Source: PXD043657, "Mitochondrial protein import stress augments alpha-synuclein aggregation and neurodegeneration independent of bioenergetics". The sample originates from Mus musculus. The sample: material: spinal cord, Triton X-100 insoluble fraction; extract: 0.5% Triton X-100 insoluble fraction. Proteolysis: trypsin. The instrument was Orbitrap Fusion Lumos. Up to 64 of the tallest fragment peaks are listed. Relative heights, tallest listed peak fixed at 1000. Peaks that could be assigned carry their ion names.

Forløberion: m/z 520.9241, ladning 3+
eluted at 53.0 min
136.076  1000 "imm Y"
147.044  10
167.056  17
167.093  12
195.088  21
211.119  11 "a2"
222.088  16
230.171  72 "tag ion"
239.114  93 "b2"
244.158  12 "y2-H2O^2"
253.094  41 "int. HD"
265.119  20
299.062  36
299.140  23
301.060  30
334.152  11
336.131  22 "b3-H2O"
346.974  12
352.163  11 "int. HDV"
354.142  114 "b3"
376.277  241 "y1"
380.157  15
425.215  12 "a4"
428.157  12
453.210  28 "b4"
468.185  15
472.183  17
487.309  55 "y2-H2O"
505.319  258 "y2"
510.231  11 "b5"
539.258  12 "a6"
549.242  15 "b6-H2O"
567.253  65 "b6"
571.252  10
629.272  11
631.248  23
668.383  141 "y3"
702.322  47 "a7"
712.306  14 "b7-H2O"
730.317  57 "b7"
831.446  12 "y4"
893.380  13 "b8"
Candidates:
- THDVGGYYYEK[+229.1629]: secure, 99%
Chemical formula: C69[13C]4H102N15[15N]O22 | Calculated monoisotopic mass: 1559.7459 Da | Precursor mass error: +2.9 ppm | Backbone bonds with an ion: 9 of 10 | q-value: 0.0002 | Protein's organism: Mus musculus